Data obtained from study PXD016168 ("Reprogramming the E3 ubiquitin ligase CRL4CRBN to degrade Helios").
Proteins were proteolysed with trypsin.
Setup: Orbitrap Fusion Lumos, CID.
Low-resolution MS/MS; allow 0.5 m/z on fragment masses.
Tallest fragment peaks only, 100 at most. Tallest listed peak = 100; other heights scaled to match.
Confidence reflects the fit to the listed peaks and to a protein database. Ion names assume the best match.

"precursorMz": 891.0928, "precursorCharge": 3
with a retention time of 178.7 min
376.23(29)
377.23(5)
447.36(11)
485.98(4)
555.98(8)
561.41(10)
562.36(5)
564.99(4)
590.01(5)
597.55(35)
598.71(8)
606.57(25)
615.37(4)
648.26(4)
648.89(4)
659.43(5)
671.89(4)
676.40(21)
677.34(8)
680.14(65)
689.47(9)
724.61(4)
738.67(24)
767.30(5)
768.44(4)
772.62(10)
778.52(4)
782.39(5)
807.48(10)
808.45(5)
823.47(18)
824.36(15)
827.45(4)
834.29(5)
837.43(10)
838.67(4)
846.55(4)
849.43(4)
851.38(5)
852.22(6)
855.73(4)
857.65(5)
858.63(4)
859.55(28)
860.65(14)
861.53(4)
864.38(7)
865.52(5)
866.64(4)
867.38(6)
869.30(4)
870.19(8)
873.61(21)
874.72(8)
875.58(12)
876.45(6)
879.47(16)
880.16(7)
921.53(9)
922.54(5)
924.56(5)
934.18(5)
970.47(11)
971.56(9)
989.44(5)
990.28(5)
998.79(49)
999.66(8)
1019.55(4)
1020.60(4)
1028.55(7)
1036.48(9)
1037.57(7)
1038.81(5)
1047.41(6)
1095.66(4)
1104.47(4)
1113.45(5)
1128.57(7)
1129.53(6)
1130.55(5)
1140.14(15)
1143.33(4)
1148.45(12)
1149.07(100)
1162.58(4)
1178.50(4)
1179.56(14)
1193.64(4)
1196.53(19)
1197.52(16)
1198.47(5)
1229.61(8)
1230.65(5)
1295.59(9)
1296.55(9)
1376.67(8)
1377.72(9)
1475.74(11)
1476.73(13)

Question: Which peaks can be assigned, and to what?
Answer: 376.23 -> y1 +K[+229.1629], 447.36 -> y2 +A, 561.41 -> y3 +N, 676.40 -> y4 +D, 807.48 -> y5 +M, 921.53 -> y6 +N, 1036.48 -> y7 +D, 1196.53 -> y8 +C[+57.0215], 1295.59 -> y9 +V, 772.62 -> y11^2+ +TF, 851.38 -> y13^2+ +GT, 823.47 -> b5, 970.47 -> b6 +F, 1128.57 -> b8 +GT, 1229.61 -> b9 +T, 615.37 -> b9^2+, 1376.67 -> b10 +F, 1475.74 -> b11 +V, 738.67 -> b11^2+, 998.79 -> b15^2+, 1148.45 -> b18^2+ +DNA, 1178.50 -> y8-H2O, 1179.56 -> y8-NH3, 680.14 -> b10-H2O^2+, 377.23 -> y1 isotope, 677.34 -> y4 isotope, 808.45 -> y5 isotope, 922.54 -> y6 isotope, 971.56 -> b6 isotope, 1037.57 -> y7 isotope, 1197.52 -> y8 isotope, 1230.65 -> b9 isotope, 1296.55 -> y9 isotope, 1476.73 -> b11 isotope

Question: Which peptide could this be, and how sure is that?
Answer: [+229.1629]-AM[+15.9949]EFVFGTTFVC[+57.0215]DNMDNAK[+229.1629] (0.99)

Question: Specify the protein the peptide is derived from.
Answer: Structural maintenance of chromosomes protein 2 (SMC2, O95347), residues 619 to 637.

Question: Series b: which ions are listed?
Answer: b5, b6, b8, b9, b10, b11, b15 and b18.